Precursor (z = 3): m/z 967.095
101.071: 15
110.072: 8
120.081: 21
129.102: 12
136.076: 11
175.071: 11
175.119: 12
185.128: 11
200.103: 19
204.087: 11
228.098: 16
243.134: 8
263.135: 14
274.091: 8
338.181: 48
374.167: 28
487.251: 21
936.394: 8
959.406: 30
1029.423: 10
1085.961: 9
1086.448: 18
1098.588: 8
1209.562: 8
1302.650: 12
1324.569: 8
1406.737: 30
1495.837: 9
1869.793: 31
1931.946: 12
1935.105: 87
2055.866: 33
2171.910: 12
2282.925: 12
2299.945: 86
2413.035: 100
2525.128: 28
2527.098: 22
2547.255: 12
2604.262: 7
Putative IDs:
1. SSAQLLEDWGMEDIDHIFTEEDYR, probability 99%
Modifications: none | Monoisotopic mass: 2898.2654 Da | Intensity explained: 61% | Bond coverage: 12 of 23 | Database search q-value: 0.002 | Protein's organism: Gallus gallus | Measured neutral mass: 2898.263 Da
Fragment annotation:
101.071: 15 imm. Q
110.072: 8 imm. H
120.081: 21 imm. F
129.102: 12 ?
136.076: 11 imm. Y
175.071: 11 b2
175.119: 12 y1
185.128: 11 ?
200.103: 19 int AQ
204.087: 11 ?
228.098: 16 b3-H2O
243.134: 8 int LE
263.135: 14 ?
274.091: 8 ?
338.181: 48 y2
374.167: 28 b4
487.251: 21 b5
936.394: 8 ?
959.406: 30 y7
1029.423: 10 ?
1085.961: 9 y17 2+
1086.448: 18 ?
1098.588: 8 ?
1209.562: 8 y9
1302.650: 12 ?
1324.569: 8 y10
1406.737: 30 ?
1495.837: 9 ?
1869.793: 31 y15
1931.946: 12 ?
1935.105: 87 ?
2055.866: 33 y16
2171.910: 12 ?
2282.925: 12 y18-NH3
2299.945: 86 y18
2413.035: 100 y19
2525.128: 28 ?
2527.098: 22 ?
2547.255: 12 ?
2604.262: 7 ?

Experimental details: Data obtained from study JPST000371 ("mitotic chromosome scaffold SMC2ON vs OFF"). Sample origin: Gallus gallus. The sample: material: mitotic chromosome scaffold; silac mix: SMC2 on versus SMC2 off. Cleaved with trypsin. Measurements were performed with LTQ Orbitrap Velos as the instrument.